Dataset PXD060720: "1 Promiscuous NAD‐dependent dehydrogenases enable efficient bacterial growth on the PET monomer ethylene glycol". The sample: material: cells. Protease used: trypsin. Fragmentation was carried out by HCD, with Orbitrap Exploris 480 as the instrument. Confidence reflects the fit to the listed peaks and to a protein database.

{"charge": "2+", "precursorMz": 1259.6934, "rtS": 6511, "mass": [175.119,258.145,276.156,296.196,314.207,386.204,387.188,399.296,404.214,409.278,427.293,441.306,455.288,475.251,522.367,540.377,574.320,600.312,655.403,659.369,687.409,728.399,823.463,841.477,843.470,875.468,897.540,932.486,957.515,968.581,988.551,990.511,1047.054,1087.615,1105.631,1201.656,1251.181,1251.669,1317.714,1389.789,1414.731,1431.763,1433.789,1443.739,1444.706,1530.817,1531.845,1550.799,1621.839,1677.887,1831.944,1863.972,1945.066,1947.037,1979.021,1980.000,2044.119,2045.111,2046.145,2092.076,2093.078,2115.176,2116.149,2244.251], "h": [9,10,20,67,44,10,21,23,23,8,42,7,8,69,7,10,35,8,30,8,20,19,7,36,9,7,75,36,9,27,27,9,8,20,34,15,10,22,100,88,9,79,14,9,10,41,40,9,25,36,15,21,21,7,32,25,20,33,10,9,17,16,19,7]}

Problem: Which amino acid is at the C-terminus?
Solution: K, lysine.

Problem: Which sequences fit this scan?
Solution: VTLILDWFVNPDHAPIIVAQEK (high)

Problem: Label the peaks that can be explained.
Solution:
| m/z | ion |
|---|---|
| 276.156 | y2 |
| 404.214 | y3 |
| 475.251 | y4 |
| 574.320 | y5 |
| 687.409 | y6 |
| 897.540 | y8 |
| 968.581 | y9 |
| 1105.631 | y10 |
| 1317.714 | y12 |
| 659.369 | y12^2+ |
| 1431.763 | y13 |
| 1530.817 | y14 |
| 1677.887 | y15 |
| 1863.972 | y16 |
| 932.486 | y16^2+ |
| 1979.021 | y17 |
| 2092.076 | y18 |
| 314.207 | b3 |
| 427.293 | b4 |
| 540.377 | b5 |
| 655.403 | b6 |
| 841.477 | b7 |
| 988.551 | b8 |
| 1087.615 | b9 |
| 1201.656 | b10 |
| 1550.799 | b13 |
| 1621.839 | b14 |
| 1831.944 | b16 |
| 1945.066 | b17 |
| 2044.119 | b18 |
| 2115.176 | b19 |
| 258.145 | y2-18 |
| 386.204 | y3-18 |
| 387.188 | y3-17 |
| 1414.731 | y13-17 |
| 296.196 | b3-18 |
| 409.278 | b4-18 |
| 522.367 | b5-18 |
| 823.463 | b7-18 |
| 399.296 | a4 |
| 1251.181 | precursor-17^2+ |
| 441.306 | int TLIL |
| 455.288 | int LILD |
| 2045.111 | b18 isotope |
| 2093.078 | y18 isotope |

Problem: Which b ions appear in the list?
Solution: b3, b4, b5, b6, b7, b8, b9, b10, b13, b14, b16, b17, b18 and b19.

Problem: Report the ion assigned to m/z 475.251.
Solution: The ion observed at m/z 475.251 is y4. It represents the last 4 residues (AQEK), charge 1+.

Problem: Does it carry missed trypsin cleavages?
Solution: The peptide contains none.

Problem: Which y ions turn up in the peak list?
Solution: y2, y3, y4, y5, y6, y8, y9, y10, y12, y13, y14, y15, y16, y17 and y18.